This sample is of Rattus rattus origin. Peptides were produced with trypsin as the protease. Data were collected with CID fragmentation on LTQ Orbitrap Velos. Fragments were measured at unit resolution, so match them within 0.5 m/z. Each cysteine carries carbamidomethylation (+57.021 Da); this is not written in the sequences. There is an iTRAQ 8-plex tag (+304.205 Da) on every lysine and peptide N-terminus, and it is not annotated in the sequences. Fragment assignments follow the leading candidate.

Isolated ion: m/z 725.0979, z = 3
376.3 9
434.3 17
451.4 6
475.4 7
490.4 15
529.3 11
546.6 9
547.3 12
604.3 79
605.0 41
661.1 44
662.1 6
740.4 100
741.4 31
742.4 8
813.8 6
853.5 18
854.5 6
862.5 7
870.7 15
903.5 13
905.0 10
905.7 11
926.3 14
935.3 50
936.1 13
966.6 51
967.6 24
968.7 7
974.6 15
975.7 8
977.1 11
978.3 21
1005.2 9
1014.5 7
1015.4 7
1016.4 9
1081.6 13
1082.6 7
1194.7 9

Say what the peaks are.
529.3  y4
740.4  y6 +PN
853.5  y7 +I
966.6  y8 +I
1081.6  y9 +D
1194.7  y10 +I
870.7  y12²⁺ +LK
434.3  b1 +E
547.3  b2 +L
490.4  b3²⁺ +K
604.3  b5²⁺ +ID
661.1  b6²⁺ +I
935.3  b11²⁺
741.4  y6 iso1
854.5  y7 iso1
967.6  y8 iso1
1082.6  y9 iso1

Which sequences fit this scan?
ELKIDIIPNPQER
Probability correct: 0.99